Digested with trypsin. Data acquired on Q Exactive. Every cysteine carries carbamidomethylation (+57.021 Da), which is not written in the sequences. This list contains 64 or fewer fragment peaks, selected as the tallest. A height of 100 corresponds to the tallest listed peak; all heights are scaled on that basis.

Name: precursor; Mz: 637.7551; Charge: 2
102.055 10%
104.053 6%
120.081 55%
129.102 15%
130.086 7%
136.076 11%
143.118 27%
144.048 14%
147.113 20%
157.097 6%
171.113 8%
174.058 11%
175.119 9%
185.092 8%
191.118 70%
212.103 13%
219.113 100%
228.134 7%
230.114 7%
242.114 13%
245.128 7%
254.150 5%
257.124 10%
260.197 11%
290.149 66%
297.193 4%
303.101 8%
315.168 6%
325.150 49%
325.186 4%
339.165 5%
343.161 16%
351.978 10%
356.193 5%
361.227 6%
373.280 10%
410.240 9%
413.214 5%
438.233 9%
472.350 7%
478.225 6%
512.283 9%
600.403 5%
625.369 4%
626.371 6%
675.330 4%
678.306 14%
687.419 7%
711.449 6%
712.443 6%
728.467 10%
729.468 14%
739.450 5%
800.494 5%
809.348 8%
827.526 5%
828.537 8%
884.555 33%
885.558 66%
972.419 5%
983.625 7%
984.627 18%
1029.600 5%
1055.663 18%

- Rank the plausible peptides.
  [Acetyl]-MEYMAESTDR
ID confidence: very high, 99%

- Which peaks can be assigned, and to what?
  175.119 → y1 +R
290.149 → y2 +D
478.225 → y4 +ST
678.306 → y6 +AE
809.348 → y7 +M
972.419 → y8 +Y
174.058 → b1 +[Acetyl]-M
303.101 → b2 +E
102.055 → imm. E
104.053 → imm. M
136.076 → imm. Y
Probable second peptide in the scan: AFAVGVQQVLLK, charge 2, m/z 636.89; its peaks: y1 147.113, b2 219.113, y2 260.197, y3 373.280, y4 472.350, y6 728.467, y8 884.555, y9 983.625